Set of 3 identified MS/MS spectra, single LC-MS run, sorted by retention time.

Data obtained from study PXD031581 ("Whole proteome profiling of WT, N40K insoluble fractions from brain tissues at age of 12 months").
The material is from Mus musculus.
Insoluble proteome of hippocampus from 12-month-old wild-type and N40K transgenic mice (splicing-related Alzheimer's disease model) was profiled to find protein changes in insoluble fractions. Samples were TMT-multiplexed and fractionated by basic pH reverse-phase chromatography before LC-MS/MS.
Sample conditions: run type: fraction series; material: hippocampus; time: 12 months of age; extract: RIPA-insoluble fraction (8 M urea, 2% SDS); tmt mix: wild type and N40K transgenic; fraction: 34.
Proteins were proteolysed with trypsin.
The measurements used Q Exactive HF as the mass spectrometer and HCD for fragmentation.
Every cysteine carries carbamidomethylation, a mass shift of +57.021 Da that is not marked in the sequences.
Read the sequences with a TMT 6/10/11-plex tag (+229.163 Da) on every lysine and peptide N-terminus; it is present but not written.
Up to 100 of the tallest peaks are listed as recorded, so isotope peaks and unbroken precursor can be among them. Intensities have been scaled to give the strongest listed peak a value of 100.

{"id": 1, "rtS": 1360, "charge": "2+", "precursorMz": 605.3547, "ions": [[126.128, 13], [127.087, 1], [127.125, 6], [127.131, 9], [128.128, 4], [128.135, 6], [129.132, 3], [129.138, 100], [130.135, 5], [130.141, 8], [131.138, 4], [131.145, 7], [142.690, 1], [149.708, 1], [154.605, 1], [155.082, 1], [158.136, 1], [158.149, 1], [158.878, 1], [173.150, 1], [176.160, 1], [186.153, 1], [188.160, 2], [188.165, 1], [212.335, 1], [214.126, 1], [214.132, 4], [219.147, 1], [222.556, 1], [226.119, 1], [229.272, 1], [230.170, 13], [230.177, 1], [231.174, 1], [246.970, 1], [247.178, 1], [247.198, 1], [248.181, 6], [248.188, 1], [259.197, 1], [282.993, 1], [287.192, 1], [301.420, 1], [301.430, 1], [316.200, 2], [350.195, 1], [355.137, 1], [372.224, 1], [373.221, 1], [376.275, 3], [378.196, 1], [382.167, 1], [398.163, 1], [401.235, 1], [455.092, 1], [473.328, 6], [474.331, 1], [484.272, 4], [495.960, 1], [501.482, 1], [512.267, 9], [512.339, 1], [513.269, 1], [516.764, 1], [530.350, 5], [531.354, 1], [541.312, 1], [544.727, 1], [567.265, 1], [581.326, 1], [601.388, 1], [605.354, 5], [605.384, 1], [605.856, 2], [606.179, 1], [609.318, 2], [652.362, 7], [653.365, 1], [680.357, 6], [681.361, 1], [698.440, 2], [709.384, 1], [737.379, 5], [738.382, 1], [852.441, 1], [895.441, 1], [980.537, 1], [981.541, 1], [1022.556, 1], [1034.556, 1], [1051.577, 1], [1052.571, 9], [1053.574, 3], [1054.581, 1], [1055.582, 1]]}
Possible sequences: {"GD(-h2o)AGPAGPK": "strong, 85%", "anything else": "very weak, 15%"}
Identified fragments:
mz,ion
126.128,tag reporter
127.125,tag reporter
127.131,tag reporter
128.128,tag reporter
128.135,tag reporter
129.132,tag reporter
129.138,tag reporter
130.135,tag reporter
130.141,tag reporter
131.138,tag reporter
131.145,tag reporter
226.119,internal AGP
230.170,cleaved tag
231.174,cleaved tag iso1
259.197,a1
287.192,b1
376.275,y1
473.328,y2
474.331,y2 iso1
484.272,a4
512.267,b4
512.339,y3-H2O
513.269,b4 iso1
530.350,y3
531.354,y3 iso1
581.326,a5
601.388,y4
605.354,precursor²⁺
605.856,precursor²⁺ iso1
609.318,b5
652.362,a6
653.365,a6 iso1
680.357,b6
681.361,b6 iso1
698.440,y5
709.384,a7
737.379,b7
738.382,b7 iso1

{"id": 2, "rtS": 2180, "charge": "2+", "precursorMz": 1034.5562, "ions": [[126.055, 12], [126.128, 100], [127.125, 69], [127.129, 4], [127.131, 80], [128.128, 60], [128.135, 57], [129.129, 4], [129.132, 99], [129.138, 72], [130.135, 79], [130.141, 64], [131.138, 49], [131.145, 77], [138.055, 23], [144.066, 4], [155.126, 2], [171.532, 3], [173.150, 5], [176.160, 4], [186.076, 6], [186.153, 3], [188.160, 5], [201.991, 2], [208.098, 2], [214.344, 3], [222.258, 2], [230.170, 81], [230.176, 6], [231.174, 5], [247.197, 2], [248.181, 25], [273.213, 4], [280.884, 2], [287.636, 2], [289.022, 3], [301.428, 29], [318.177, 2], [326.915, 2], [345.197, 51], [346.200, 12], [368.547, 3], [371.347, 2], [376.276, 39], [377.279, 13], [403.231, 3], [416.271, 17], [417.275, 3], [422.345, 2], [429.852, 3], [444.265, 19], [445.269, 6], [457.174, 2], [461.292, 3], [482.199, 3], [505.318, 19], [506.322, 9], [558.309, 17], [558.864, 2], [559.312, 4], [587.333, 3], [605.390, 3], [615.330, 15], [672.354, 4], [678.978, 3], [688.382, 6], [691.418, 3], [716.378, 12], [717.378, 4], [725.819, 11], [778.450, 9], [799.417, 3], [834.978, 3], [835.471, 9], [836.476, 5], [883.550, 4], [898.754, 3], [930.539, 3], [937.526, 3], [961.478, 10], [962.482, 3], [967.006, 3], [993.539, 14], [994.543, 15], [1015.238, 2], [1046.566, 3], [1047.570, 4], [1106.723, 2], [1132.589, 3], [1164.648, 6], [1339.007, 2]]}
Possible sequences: {"DVNGTTSGIGTGSSVEK at M+1": "very strong, 99%"}
Identified fragments:
mz,ion
126.128,tag reporter
127.125,tag reporter
127.129,tag reporter
127.131,tag reporter
128.128,tag reporter
128.135,tag reporter
129.129,tag reporter
129.132,tag reporter
129.138,tag reporter
130.135,tag reporter
130.141,tag reporter
131.138,tag reporter
131.145,tag reporter
230.170,cleaved tag
231.174,cleaved tag iso1
345.197,b1
346.200,b1 iso1
376.276,y1
377.279,y1 iso1
416.271,a2
417.275,a2 iso1
444.265,b2
445.269,b2 iso1
505.318,y2
506.322,y2 iso1
558.309,b3
559.312,b3 iso1
587.333,a4
615.330,b4
688.382,a5
691.418,y4
716.378,b5
717.378,b5 iso1
778.450,y5
799.417,b6-H2O
835.471,y6
836.476,y6 iso1
961.478,b8
962.482,b8 iso1
993.539,y8
994.543,y8 iso1

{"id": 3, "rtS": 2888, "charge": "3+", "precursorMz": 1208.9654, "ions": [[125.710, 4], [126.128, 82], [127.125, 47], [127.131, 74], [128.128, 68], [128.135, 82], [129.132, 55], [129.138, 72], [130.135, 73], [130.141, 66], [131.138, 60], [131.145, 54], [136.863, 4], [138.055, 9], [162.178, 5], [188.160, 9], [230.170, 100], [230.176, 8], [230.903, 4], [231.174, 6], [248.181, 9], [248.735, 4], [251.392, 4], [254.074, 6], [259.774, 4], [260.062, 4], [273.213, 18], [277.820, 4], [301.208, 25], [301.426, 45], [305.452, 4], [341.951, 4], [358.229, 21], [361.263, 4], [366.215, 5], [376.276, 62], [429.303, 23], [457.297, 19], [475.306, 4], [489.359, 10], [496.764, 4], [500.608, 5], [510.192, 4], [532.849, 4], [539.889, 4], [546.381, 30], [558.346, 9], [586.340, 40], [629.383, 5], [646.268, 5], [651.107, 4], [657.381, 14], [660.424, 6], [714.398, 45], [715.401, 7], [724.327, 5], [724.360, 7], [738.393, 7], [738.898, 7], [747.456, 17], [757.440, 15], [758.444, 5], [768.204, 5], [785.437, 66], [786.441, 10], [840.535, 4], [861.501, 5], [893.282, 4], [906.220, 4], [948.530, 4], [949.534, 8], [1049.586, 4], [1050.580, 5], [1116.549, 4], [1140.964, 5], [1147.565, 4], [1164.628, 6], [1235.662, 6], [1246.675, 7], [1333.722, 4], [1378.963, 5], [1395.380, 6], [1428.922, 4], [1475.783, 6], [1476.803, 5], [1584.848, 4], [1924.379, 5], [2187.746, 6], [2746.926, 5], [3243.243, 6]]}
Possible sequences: {"AGVEAGAPPGRAPDQEETNTLVANTSNSNGLK at M+1": "strong, 95%"}
Identified fragments:
mz,ion
126.128,tag reporter
127.125,tag reporter
127.131,tag reporter
128.128,tag reporter
128.135,tag reporter
129.132,tag reporter
129.138,tag reporter
130.135,tag reporter
130.141,tag reporter
131.138,tag reporter
131.145,tag reporter
230.170,cleaved tag
231.174,cleaved tag iso1
273.213,a1
301.208,b1
358.229,b2
376.276,y1
429.303,a3
457.297,b3
489.359,y2
546.381,y3
558.346,a4
586.340,b4
629.383,a5
657.381,b5
660.424,y4
714.398,b6
715.401,b6 iso1
738.393,b14²⁺
738.898,b14²⁺ iso1
747.456,y5
757.440,a7
758.444,a7 iso1
785.437,b7
786.441,b7 iso1
861.501,y6
948.530,y7
949.534,y7 iso1
1049.586,y8
1050.580,y8 iso1
1246.675,b12-NH3
1333.722,y11
1475.783,b14